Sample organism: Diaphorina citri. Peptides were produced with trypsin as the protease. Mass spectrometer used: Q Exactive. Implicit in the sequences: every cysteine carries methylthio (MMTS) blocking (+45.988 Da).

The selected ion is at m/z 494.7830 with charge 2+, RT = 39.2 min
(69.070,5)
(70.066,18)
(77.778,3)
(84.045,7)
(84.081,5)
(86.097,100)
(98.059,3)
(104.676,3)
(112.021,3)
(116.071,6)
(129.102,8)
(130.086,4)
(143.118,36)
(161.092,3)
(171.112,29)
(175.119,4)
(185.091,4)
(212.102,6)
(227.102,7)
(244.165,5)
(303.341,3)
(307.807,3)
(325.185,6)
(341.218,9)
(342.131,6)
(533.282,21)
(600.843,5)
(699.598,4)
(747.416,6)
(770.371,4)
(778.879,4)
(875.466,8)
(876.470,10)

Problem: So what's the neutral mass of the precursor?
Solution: Using (m/z − 1.00728) × 2, the mass is 987.551 Da.

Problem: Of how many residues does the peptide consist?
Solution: 9 amino acid residues.

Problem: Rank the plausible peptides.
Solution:
  IGATLPNFR (99%)

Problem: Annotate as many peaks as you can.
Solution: {"imm P": 70.07, "imm L/I": 86.10, "a2": 143.12, "b2": 171.11, "y1": 175.12, "int PN": 212.10, "b4-H2O": 325.19, "y4": 533.28, "y6": 747.42, "y8": 875.47}

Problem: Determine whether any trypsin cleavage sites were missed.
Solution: None present.